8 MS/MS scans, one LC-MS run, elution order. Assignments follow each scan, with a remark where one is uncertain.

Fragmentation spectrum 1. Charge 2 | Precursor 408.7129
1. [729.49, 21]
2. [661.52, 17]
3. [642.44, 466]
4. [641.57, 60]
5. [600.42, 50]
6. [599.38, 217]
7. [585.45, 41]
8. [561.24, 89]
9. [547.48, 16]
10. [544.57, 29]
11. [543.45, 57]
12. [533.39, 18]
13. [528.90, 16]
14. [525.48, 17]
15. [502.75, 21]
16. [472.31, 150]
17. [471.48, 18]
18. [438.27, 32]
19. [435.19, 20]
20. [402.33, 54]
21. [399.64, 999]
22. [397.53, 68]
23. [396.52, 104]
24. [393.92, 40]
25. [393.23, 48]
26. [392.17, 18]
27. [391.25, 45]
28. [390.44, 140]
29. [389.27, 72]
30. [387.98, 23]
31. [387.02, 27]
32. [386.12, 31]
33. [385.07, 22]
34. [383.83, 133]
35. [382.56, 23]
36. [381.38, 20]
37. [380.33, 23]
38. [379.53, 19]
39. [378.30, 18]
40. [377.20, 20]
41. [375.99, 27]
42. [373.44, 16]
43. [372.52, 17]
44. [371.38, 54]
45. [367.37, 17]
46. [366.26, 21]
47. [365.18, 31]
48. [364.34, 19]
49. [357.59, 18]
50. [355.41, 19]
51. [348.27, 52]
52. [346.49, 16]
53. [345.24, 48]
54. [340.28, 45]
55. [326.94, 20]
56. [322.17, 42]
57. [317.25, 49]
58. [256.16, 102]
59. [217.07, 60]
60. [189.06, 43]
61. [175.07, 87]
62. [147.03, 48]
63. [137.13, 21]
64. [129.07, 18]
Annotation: y2+ = 256.16 | y3+ = 371.38 | y4+ = 472.31 | y5+ = 585.45 | y6+ = 642.44 | y7+ = 729.49 | b2+ = 175.07 | b4+ = 345.24 | b6+ = 561.24 | y1-H2O+ = 137.13 | a2+ = 147.03 | parent-H2O++ = 399.64 | y3+ isotope = 372.52
Rank 1: SSGLTDTK[Label:13C(6)15N(2)]
Posterior probability: 99%
Other contenders: nothing close

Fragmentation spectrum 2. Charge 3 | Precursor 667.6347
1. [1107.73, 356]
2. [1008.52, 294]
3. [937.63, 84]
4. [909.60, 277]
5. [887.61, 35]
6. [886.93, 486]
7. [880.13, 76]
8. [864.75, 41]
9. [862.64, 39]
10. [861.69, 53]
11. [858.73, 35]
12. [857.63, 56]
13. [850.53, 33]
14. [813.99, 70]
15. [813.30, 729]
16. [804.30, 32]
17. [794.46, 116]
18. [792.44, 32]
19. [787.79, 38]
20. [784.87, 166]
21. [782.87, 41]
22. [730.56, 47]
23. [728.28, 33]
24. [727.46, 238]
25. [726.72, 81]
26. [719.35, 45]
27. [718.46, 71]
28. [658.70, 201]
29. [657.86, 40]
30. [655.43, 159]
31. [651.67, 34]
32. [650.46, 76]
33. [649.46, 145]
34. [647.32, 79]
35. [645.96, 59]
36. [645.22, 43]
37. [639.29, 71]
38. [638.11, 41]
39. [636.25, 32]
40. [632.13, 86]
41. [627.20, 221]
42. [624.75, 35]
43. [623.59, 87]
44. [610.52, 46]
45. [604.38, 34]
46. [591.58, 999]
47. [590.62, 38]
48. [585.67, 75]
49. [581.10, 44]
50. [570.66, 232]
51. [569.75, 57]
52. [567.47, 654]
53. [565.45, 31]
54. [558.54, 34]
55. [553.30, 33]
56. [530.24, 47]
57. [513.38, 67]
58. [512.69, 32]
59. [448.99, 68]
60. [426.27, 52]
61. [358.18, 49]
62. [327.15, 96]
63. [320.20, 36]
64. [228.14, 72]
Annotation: y8++ = 513.38 | y9++ = 570.66 | y10++ = 627.20 | y12++ = 727.46 | y13++ = 784.87 | y14++ = 813.30 | y15++ = 886.93 | y15+++ = 591.58 | b10++ = 553.30 | y8-NH3+ = 1008.52 | b3-H2O+ = 358.18 | b5-H2O+ = 530.24
Rank 1: EVFGDEAIDENGEMNR[Label:13C(6)15N(4)]R[Label:13C(6)15N(4)]
Posterior probability: 99%
Other contenders: nothing close

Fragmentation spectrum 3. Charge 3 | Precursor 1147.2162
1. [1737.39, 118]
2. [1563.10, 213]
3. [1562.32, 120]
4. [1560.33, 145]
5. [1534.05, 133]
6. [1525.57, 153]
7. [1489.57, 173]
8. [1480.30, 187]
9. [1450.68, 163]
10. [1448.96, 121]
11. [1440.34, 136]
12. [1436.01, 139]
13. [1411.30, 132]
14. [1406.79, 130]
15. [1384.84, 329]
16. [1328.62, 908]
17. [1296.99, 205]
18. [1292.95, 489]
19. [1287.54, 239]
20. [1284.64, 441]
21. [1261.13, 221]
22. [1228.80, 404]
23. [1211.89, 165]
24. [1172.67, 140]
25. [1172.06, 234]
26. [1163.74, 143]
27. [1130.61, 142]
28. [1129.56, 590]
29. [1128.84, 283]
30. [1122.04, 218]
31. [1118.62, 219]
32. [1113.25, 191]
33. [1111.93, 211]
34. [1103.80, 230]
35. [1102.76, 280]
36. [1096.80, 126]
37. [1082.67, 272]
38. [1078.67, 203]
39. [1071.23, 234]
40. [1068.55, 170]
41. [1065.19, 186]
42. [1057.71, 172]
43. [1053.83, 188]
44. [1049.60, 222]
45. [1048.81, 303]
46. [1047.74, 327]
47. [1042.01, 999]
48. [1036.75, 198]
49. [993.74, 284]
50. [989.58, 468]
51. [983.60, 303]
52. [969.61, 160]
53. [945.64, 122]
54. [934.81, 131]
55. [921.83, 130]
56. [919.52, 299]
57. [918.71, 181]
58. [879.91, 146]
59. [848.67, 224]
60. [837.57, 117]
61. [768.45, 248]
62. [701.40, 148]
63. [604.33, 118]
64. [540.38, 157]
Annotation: y6+ = 701.40 | y7+ = 848.67 | y8+ = 919.52 | y9+ = 1047.74 | y10+ = 1118.62 | y19++ = 993.74 | y20++ = 1057.71 | y22++ = 1172.06 | y23++ = 1228.80 | y24++ = 1292.95 | y25++ = 1328.62 | y26++ = 1384.84 | y29++ = 1562.32 | y29+++ = 1042.01 | y30+++ = 1071.23 | b9+ = 983.60 | b10+ = 1096.80 | b20++ = 1053.83 | b8-H2O+ = 837.57 | b10-H2O+ = 1078.67
Rank 1: EVSPEELAQLTQQGGNHSAEQSAQAFQQAAQR via the M+1 peak
Posterior probability: 65%
Other contenders: EVSPEELAQLTQQGGN[Deamidated]HSAEQSAQAFQQAAQR [10%]; EVSPEELAQLTQQGGNHSAEQ[Deamidated]SAQAFQQAAQR [5%]

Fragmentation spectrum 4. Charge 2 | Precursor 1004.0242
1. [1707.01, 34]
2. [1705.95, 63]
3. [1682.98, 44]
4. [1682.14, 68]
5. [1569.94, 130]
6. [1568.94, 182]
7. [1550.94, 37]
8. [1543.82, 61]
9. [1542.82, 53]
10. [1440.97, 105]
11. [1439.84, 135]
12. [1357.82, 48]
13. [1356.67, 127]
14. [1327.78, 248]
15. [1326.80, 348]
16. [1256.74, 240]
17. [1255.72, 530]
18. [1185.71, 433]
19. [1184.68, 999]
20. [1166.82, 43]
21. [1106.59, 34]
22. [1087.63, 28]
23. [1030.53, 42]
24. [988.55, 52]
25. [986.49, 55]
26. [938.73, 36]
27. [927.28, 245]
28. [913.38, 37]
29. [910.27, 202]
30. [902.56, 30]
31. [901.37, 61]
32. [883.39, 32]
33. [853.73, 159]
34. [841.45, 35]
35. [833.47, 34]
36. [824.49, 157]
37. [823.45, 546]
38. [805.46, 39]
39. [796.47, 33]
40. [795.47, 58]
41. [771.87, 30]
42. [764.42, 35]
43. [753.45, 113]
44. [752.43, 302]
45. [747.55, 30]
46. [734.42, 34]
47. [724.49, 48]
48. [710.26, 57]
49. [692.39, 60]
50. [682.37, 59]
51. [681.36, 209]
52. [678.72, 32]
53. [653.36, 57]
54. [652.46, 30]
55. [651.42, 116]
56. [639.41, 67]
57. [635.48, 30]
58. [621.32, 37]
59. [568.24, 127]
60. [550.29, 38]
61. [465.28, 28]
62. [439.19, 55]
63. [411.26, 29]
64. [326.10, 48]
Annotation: y3+ = 465.28 | y4+ = 651.42 | y5+ = 764.42 | y7+ = 988.55 | y8+ = 1087.63 | y9+ = 1184.68 | y10+ = 1255.72 | y11+ = 1326.80 | y12+ = 1439.84 | y13+ = 1568.94 | y14++ = 841.45 | y15++ = 910.27 | y16++ = 938.73 | b3+ = 326.10 | b4+ = 439.19 | b5+ = 568.24 | b6+ = 681.36 | b7+ = 752.43 | b8+ = 823.45 | b11+ = 1106.59 | b13+ = 1356.67 | b14+ = 1542.82 | b15+ = 1705.95 | b15++ = 853.73 | b16++ = 927.28 | y13-H2O+ = 1550.94 | b5-H2O+ = 550.29 | b7-H2O+ = 734.42 | b8-H2O+ = 805.46 | a4+ = 411.26 | a6+ = 653.36 | a7+ = 724.49 | a8+ = 795.47 | y4+ isotope = 652.46 | b6+ isotope = 682.37 | b7+ isotope = 753.45 | b8+ isotope = 824.49 | y9+ isotope = 1185.71 | y10+ isotope = 1256.74 | y11+ isotope = 1327.78 | b13+ isotope = 1357.82 | y12+ isotope = 1440.97 | b14+ isotope = 1543.82 | y13+ isotope = 1569.94 | b15+ isotope = 1707.01
Rank 1: MGHIELAAPVSHIWYFK[Label:13C(6)15N(2)]
Posterior probability: 99%
Other contenders: nothing close

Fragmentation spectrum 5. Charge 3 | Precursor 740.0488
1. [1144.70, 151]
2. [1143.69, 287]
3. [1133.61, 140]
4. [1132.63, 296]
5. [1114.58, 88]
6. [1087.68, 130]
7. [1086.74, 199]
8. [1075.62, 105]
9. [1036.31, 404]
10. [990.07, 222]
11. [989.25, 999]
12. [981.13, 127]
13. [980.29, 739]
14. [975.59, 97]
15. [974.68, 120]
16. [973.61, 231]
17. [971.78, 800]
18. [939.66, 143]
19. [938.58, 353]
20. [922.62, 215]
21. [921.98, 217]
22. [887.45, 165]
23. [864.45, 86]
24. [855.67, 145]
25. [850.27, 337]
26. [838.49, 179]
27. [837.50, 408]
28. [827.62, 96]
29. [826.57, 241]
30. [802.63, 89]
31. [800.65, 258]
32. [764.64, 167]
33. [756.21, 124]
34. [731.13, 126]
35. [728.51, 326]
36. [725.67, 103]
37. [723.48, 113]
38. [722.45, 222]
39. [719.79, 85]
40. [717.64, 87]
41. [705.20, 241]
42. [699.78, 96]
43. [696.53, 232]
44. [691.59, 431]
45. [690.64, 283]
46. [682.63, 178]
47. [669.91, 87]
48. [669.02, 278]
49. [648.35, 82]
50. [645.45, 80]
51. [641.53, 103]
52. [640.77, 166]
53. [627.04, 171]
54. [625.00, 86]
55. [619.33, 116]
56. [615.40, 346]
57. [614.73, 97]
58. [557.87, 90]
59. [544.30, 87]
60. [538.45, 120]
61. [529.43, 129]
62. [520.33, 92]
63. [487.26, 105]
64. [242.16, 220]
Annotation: y2+ = 242.16 | y4+ = 520.33 | y5+ = 619.33 | y7+ = 837.50 | y8+ = 938.58 | y9+ = 1075.62 | y9++ = 538.45 | y10+ = 1132.63 | y14++ = 802.63 | b5+ = 615.40 | b7+ = 826.57 | b8+ = 973.61 | b9+ = 1086.74 | b10+ = 1143.69 | b12++ = 691.59 | b14++ = 800.65 | b15++ = 850.27 | b17++ = 989.25 | b12-H2O++ = 682.63 | b16-H2O++ = 922.62 | b17-H2O++ = 980.29 | b7+ isotope = 827.62 | y7+ isotope = 838.49 | y8+ isotope = 939.66 | b8+ isotope = 974.68 | b9+ isotope = 1087.68 | y10+ isotope = 1133.61 | b10+ isotope = 1144.70
Rank 1: R[Label:13C(6)15N(4)]STIFPNFIGHTFAVYDGR[Label:13C(6)15N(4)]
Posterior probability: 99%
Other contenders: nothing close

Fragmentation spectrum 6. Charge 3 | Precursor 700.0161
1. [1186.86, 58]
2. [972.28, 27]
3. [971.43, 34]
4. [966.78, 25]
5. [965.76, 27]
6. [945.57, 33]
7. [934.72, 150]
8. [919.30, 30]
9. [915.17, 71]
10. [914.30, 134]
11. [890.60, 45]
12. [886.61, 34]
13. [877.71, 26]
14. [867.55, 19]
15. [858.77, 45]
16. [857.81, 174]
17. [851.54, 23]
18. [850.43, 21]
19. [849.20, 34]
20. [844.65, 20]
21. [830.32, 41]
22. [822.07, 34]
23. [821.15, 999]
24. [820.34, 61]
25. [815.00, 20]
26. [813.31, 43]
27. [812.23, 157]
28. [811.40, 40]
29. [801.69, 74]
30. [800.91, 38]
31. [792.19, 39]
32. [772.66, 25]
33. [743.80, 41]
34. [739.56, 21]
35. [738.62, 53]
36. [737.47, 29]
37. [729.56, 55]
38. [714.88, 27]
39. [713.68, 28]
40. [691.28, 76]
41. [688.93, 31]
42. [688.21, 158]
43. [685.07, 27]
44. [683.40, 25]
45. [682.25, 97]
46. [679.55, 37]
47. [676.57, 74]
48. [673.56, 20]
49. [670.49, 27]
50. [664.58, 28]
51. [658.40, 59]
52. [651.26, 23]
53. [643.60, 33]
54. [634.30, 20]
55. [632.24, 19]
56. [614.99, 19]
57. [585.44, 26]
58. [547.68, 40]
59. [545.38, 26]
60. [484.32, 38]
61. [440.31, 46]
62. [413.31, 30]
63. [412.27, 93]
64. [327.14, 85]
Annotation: y4+ = 545.38 | y5+ = 658.40 | y6+ = 729.56 | y8+ = 945.57 | y11++ = 679.55 | y14++ = 821.15 | y15++ = 877.71 | y17++ = 934.72 | b4-H2O+ = 327.14
Rank 1: ETGGLPDAEK[Label:13C(6)15N(2)]FDTAINEFK[Label:13C(6)15N(2)]
Posterior probability: 99%
Other contenders: nothing close

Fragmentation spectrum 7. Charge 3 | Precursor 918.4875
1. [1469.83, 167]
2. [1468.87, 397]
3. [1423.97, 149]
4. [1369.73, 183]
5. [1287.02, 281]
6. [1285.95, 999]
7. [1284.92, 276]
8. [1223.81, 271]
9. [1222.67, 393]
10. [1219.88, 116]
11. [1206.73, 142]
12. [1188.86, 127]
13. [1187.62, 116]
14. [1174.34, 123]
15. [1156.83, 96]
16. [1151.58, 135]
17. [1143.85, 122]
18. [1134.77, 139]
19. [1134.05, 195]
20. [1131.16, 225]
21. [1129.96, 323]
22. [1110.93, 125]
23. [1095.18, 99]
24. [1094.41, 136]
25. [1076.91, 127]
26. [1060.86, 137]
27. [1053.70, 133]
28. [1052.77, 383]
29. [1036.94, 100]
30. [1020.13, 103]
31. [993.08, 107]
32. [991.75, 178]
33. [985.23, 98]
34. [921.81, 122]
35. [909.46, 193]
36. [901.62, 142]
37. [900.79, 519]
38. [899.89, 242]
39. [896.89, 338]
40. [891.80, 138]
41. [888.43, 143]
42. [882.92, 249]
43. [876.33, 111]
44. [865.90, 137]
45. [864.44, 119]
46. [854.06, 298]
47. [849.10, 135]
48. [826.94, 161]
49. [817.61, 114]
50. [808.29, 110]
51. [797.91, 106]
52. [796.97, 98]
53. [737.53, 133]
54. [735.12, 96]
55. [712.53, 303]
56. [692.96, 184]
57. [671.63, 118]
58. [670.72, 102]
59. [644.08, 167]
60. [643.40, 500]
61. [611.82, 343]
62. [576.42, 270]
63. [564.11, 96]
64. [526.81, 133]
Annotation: y6+ = 671.63 | y9+ = 1060.86 | y11+ = 1188.86 | y12+ = 1285.95 | y12++ = 643.40 | b9++ = 526.81 | b10+ = 1151.58 | b10++ = 576.42 | b11+ = 1222.67 | b11++ = 611.82 | b12+ = 1369.73 | b13+ = 1468.87 | b13++ = 735.12 | y17++ or a8+ = 909.46 | b11+ isotope = 1223.81 | y12+ isotope = 1287.02 | b13+ isotope = 1469.83
Rank 1: HDVNEDNIDVAFVPGAFEIPLVAK[Label:13C(6)15N(2)]K[Label:13C(6)15N(2)]
Posterior probability: 90%
Other contenders: nothing close

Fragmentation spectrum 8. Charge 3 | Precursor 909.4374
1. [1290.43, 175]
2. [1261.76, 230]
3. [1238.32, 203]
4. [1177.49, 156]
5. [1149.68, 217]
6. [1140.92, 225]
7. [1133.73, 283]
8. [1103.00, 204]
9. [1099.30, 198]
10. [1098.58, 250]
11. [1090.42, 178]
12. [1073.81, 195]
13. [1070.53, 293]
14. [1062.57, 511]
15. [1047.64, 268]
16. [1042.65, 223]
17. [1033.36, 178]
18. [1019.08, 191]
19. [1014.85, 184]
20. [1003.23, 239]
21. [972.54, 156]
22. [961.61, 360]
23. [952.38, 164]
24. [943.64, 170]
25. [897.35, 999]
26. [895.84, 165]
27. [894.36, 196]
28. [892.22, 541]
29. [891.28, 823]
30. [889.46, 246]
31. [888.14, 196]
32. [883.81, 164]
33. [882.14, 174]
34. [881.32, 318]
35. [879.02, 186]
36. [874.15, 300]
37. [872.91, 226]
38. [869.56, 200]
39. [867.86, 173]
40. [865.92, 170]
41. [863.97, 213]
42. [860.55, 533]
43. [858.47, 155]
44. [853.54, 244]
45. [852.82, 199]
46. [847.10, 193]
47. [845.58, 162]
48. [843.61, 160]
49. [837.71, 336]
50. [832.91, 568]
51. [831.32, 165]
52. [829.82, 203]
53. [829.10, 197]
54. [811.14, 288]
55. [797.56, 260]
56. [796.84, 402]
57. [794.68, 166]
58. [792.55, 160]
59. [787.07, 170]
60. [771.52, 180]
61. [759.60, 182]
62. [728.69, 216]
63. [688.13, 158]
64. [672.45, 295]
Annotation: no ion series assigned
Rank 1: none found

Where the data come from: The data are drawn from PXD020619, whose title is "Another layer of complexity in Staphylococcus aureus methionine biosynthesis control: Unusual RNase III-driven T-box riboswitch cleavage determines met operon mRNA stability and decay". In terms of species, the sample is from Staphylococcus aureus subsp. aureus str. Newman. Digestion: trypsin. Peptide fragmentation: CID. Fragments were measured at unit resolution, so match them within 0.5 m/z.